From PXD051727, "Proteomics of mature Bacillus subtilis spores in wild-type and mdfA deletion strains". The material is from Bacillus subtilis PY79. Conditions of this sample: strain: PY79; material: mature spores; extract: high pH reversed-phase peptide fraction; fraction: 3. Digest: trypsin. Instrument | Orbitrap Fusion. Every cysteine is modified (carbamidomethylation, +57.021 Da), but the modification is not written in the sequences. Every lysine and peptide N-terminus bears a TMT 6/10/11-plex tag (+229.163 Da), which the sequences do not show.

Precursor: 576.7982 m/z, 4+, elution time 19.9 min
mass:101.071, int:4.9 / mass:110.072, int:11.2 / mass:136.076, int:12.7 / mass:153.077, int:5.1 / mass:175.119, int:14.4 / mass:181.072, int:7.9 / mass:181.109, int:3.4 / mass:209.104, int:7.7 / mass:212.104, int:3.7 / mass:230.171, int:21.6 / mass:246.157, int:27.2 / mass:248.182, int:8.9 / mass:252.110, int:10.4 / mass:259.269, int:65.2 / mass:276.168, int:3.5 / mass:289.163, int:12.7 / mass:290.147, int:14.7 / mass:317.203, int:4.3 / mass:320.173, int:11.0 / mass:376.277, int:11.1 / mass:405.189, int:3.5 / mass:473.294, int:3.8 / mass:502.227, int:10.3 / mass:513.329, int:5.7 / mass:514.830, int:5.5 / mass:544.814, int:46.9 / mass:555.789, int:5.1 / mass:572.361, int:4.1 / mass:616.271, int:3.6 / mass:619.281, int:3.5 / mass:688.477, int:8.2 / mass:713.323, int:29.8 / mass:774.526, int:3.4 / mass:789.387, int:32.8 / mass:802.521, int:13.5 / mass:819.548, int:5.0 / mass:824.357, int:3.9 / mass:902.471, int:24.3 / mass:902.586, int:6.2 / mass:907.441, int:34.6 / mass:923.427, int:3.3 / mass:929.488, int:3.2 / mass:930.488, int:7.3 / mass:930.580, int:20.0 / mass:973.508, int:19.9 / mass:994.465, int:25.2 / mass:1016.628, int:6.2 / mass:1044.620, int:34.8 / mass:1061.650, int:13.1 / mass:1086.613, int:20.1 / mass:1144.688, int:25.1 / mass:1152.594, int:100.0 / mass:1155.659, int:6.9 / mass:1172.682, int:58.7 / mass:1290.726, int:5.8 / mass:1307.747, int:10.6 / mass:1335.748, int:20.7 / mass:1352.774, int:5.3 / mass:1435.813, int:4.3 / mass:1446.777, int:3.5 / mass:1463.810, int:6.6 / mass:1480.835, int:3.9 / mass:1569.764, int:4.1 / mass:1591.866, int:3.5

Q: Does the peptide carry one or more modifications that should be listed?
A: No, none to report.

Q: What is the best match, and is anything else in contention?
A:
1) TKNQNQYQQPNPDDR (99%)

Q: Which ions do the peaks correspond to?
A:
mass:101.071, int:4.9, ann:Q immonium / mass:110.072, int:11.2, ann:? / mass:136.076, int:12.7, ann:Y immonium / mass:153.077, int:5.1, ann:? / mass:175.119, int:14.4, ann:y1 / mass:181.072, int:7.9, ann:? / mass:181.109, int:3.4, ann:? / mass:209.104, int:7.7, ann:? / mass:212.104, int:3.7, ann:? / mass:230.171, int:21.6, ann:whole tag / mass:246.157, int:27.2, ann:? / mass:248.182, int:8.9, ann:? / mass:252.110, int:10.4, ann:? / mass:259.269, int:65.2, ann:? / mass:276.168, int:3.5, ann:? / mass:289.163, int:12.7, ann:? / mass:290.147, int:14.7, ann:y2 / mass:317.203, int:4.3, ann:? / mass:320.173, int:11.0, ann:? / mass:376.277, int:11.1, ann:? / mass:405.189, int:3.5, ann:? / mass:473.294, int:3.8, ann:? / mass:502.227, int:10.3, ann:y4 / mass:513.329, int:5.7, ann:? / mass:514.830, int:5.5, ann:? / mass:544.814, int:46.9, ann:? / mass:555.789, int:5.1, ann:? / mass:572.361, int:4.1, ann:? / mass:616.271, int:3.6, ann:y5 / mass:619.281, int:3.5, ann:? / mass:688.477, int:8.2, ann:b2 / mass:713.323, int:29.8, ann:y6 / mass:774.526, int:3.4, ann:a3 / mass:789.387, int:32.8, ann:? / mass:802.521, int:13.5, ann:b3 / mass:819.548, int:5.0, ann:? / mass:824.357, int:3.9, ann:y7-17 / mass:902.471, int:24.3, ann:? / mass:902.586, int:6.2, ann:a4 / mass:907.441, int:34.6, ann:? / mass:923.427, int:3.3, ann:? / mass:929.488, int:3.2, ann:? / mass:930.488, int:7.3, ann:? / mass:930.580, int:20.0, ann:b4 / mass:973.508, int:19.9, ann:? / mass:994.465, int:25.2, ann:? / mass:1016.628, int:6.2, ann:a5 / mass:1044.620, int:34.8, ann:b5 / mass:1061.650, int:13.1, ann:? / mass:1086.613, int:20.1, ann:? / mass:1144.688, int:25.1, ann:a6 / mass:1152.594, int:100.0, ann:parent^2 / mass:1155.659, int:6.9, ann:b6-17 / mass:1172.682, int:58.7, ann:b6 / mass:1290.726, int:5.8, ann:? / mass:1307.747, int:10.6, ann:a7 / mass:1335.748, int:20.7, ann:b7 / mass:1352.774, int:5.3, ann:? / mass:1435.813, int:4.3, ann:a8 / mass:1446.777, int:3.5, ann:b8-17 / mass:1463.810, int:6.6, ann:b8 / mass:1480.835, int:3.9, ann:? / mass:1569.764, int:4.1, ann:? / mass:1591.866, int:3.5, ann:b9

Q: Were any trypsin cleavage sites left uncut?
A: 1 (after K2).

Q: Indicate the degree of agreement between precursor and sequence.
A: The theoretical m/z is 576.7988, which gives an error of -1.0 ppm.

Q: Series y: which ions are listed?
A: y1, y2, y4, y5 and y6.

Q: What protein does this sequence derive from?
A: Small, acid-soluble spore protein Tlp (tlp, Q45060), residues 2 to 16.